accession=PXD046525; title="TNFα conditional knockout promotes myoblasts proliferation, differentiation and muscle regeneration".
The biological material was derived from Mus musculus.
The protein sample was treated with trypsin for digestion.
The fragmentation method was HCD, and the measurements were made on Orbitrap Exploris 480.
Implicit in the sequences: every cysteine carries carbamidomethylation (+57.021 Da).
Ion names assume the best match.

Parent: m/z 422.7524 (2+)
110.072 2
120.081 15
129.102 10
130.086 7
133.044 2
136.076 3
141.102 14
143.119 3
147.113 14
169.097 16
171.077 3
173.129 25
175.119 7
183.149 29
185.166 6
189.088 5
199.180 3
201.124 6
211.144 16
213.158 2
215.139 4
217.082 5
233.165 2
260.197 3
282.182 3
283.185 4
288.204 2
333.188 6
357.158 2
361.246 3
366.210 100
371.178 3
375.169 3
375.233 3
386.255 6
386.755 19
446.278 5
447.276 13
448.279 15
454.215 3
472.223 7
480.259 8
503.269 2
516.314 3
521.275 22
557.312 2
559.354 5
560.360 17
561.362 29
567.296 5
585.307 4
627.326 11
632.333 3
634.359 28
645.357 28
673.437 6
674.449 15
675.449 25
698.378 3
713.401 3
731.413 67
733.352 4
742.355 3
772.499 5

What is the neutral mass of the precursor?
843.490 Da, which is the difference m/z − 1.00728 multiplied by 2.

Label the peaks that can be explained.
y1 147.113
y2 260.197
y3 361.246
y4 521.275
y5 634.359
y6 731.413
y6++ 366.210
b2 211.144
b5 585.307
y1-H2O 129.102
y1-NH3 130.086
y4-H2O 503.269
y6-H2O 713.401
b5-H2O 567.296
a2 183.149
a5 557.312
TL internal 215.139
ICT-H2O internal 357.158
PIC internal 371.178
ICT internal 375.169
PICT internal 472.223
imm C(cam) 133.044

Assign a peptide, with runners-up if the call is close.
IPICTLK
Estimated probability: 0.98